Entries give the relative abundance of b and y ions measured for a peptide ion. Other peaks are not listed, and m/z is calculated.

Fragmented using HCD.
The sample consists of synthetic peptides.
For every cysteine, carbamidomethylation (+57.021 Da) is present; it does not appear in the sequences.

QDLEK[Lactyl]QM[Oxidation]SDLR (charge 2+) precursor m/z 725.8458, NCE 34
175.119 100 y1
244.093 9 b2
357.177 6 b3
686.336 6 b5
965.472 7 y7
1276.573 17 b10

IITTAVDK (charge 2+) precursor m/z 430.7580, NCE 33
147.113 21 y1
227.175 17 b2
262.140 54 y2
328.223 1 b3
361.208 27 y3
432.245 36 y4
533.293 16 y5
634.341 100 y6
747.425 23 y7

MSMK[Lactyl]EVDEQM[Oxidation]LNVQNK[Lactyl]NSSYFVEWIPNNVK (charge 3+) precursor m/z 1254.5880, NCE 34
147.113 4 y1
219.080 2 b2
360.224 7 y3
474.267 5 y4
550.236 5 b4
571.320 100 y5
679.279 5 b5
684.404 15 y6
778.347 5 b6
870.483 4 y7
893.374 2 b7
999.526 6 y8
1090.487 2 b17++
1098.594 3 y9
1245.663 3 y10
1297.511 2 b10
1408.726 2 y11

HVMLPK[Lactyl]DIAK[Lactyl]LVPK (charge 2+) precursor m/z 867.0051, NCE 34
147.113 27 y1
237.135 90 b2
244.166 100 y2
343.234 11 y3
368.175 46 b3
447.231 5 b7++
481.259 41 b4
539.292 5 b9++
626.879 10 y10++
656.434 6 y5
778.428 5 b6
840.555 9 y7
893.455 21 b7
955.582 6 y8
1006.539 10 b8
1077.576 32 b9
1252.751 38 y10
1277.692 34 b10
1365.835 15 y11
1390.776 24 b11
1489.845 14 b12
1496.876 29 y12
1595.944 7 y13

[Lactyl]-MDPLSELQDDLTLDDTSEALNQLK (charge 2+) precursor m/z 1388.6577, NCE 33
147.113 12 y1
260.197 22 y2
388.255 22 y3
502.298 100 y4
615.382 52 y5
686.420 69 y6
815.462 15 y7
902.494 42 y8
1003.542 35 y9
1118.569 38 y10
1233.596 70 y11
1346.680 40 y12
1447.728 59 y13
1560.812 14 y14
1675.839 12 y15
1790.865 22 y16

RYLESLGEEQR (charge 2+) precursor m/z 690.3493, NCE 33
175.119 100 y1
303.178 98 y2
432.220 17 y3
433.256 11 b3
539.264 7 b9++
562.298 19 b4
618.284 11 y5
649.330 31 b5
762.414 14 b6
818.400 28 y7
819.436 19 b7
947.443 14 y8
948.479 48 b8
1060.527 28 y9
1077.521 85 b9
1205.580 27 b10
1223.590 55 y10